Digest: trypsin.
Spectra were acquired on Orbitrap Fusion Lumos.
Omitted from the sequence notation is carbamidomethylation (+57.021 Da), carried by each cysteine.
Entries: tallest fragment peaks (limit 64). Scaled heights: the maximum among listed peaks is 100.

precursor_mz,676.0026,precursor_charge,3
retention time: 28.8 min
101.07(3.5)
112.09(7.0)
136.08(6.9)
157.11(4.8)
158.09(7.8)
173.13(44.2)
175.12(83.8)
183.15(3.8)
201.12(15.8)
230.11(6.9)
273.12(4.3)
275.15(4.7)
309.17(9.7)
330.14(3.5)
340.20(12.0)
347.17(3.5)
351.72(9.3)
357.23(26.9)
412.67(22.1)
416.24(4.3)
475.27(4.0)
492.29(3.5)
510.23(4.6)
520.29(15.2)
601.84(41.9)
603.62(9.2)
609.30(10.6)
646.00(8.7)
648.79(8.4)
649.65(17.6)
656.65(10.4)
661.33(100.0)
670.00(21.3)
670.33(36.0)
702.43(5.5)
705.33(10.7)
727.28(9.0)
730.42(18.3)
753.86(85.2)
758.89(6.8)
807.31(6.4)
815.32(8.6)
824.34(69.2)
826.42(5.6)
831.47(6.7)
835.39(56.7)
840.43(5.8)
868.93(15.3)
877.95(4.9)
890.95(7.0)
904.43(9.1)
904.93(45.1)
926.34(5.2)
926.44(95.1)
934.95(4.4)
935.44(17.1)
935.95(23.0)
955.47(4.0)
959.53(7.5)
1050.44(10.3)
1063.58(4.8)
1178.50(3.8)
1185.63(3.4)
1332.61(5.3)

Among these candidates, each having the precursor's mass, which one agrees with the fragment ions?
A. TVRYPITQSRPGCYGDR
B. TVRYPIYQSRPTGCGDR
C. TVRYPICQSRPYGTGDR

A
Matched b and y ions per candidate: 22 for A, 14 for B and 14 for C.

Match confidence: confident, 99%
Assigned peaks: 175.12 [y1]; 347.17 [y3]; 510.23 [y4]; 727.28 [y6]; 824.34 [y7]; 412.67 [y7^2]; 648.79 [y11^2]; 705.33 [y12^2]; 753.86 [y13^2]; 835.39 [y14^2]; 609.30 [y15^3]; 201.12 [b2]; 357.23 [b3]; 520.29 [b4]; 309.17 [b5^2]; 730.42 [b6]; 831.47 [b7]; 416.24 [b7^2]; 959.53 [b8]; 601.84 [b10^2]; 758.89 [b13^2]; 868.93 [b15^2]; 926.44 [b16^2]; 157.11 [y1-H2O]; 158.09 [y1-NH3]; 273.12 [y2-NH3]; 330.14 [y3-NH3]; 807.31 [y7-NH3]; 1050.44 [y9-NH3]; 1178.50 [y10-NH3]; 904.43 [y15-H2O^2]; 904.93 [y15-NH3^2]; 340.20 [b3-NH3]; 1185.63 [b10-NH3]; 173.13 [a2]; 492.29 [a4]; 702.43 [a6]; 670.00 [parent-H2O^3]; 670.33 [parent-NH3^3]; 230.11 [int TQ]; 101.07 [immonium Q]; 112.09 [immonium R-NH3]; 136.08 [immonium Y]